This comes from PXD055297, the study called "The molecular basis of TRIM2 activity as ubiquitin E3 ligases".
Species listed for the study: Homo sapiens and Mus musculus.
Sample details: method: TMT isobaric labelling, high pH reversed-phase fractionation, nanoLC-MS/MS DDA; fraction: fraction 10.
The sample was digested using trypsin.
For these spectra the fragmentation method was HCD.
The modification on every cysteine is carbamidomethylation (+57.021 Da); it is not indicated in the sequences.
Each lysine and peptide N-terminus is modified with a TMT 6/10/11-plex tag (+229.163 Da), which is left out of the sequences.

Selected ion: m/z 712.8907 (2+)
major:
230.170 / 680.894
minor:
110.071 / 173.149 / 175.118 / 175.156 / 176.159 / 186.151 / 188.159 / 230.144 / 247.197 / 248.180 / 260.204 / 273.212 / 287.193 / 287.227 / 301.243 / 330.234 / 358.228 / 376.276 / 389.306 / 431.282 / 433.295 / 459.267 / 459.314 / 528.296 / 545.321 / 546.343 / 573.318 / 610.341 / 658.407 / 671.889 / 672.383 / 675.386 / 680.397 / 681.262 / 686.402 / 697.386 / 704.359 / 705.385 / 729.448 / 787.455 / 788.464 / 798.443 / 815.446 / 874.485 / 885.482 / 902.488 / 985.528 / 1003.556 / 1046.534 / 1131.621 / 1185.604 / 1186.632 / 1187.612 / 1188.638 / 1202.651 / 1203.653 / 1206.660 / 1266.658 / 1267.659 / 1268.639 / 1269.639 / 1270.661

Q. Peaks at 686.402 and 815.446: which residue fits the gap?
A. The match is glutamate (E): gap 129.044, residue mass 129.043.

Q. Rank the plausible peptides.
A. QTNIESM[+15.9949]K [near certain]

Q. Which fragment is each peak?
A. 376.276 y1, 610.341 y3, 358.228 b1, 573.318 b3, 686.402 b4, 815.446 b5, 459.314 y2-CH4SO, 546.343 y3-CH4SO, 675.386 y4-CH4SO, 1003.556 y7-CH4SO, 330.234 a1, 431.282 a2, 545.321 a3, 658.407 a4, 787.455 a5, 680.894 parent-CH4SO 2+, 230.170 whole tag